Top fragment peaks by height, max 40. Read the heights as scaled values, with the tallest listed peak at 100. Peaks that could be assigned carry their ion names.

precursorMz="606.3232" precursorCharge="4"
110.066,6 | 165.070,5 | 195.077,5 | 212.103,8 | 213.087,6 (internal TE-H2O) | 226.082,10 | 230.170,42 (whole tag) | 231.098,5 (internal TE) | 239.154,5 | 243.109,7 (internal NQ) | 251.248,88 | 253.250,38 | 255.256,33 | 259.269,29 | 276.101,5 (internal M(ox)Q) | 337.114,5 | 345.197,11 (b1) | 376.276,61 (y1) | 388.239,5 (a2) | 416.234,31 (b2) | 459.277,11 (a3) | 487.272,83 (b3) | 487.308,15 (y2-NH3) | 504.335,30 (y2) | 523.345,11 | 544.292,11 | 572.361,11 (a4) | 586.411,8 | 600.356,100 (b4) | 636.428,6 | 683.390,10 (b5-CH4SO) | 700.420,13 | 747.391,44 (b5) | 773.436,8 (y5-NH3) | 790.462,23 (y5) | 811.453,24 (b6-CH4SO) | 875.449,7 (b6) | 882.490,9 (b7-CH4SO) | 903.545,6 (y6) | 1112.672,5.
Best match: (tmt)-DAALM(ox)QATENQTLGQTQK(tmt)
Assignment confidence: firm
Next best: -
PTMs: a TMT 6/10/11-plex tag on the N-terminus, oxidation on M5 and a TMT 6/10/11-plex tag on K18
Error: +2.5 ppm
Bonds covered: 10 of 17
Organism: Pisum sativum
Neutral mass: 2421.264 Da
Stretches of unproven order: A7-T12, G14-T16

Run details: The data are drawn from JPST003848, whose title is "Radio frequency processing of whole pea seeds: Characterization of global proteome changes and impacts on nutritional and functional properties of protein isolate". The biological source of the sample is Lathyrus oleraceus subsp. oleraceus. Experimental condition: material: seed protein isolate. The protease here was trypsin. Note that the instrument was Q Exactive.